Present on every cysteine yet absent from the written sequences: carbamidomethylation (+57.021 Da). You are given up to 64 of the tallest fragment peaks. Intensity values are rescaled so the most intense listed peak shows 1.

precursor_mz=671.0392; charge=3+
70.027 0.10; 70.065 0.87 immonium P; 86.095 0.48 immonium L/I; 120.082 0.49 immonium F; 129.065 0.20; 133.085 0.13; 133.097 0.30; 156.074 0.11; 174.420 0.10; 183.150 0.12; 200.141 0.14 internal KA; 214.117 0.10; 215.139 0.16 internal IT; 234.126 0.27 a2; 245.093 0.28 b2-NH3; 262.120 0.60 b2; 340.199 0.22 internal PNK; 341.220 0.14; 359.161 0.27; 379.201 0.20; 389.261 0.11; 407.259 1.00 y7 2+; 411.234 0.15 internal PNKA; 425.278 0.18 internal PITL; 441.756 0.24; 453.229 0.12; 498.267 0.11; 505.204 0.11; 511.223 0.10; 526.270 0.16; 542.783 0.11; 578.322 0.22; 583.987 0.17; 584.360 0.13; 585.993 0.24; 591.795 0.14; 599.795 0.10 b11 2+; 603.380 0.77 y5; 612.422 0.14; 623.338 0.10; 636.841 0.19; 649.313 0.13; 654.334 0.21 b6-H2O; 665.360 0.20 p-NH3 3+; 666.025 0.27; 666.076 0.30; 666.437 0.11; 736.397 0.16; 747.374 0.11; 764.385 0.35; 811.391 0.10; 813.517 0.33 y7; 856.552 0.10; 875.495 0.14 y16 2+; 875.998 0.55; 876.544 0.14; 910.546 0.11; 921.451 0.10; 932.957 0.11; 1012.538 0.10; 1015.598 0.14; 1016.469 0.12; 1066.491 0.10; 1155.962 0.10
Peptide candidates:
1. FNPNKAPIDSNPITLTIR 60%
2. something unlisted 40%
Precursor neutral mass: 2010.096 Da

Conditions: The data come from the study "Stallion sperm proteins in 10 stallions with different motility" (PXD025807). The origin of the sample is Equus caballus. The enzyme used for digestion was trypsin. Frag. method: CID.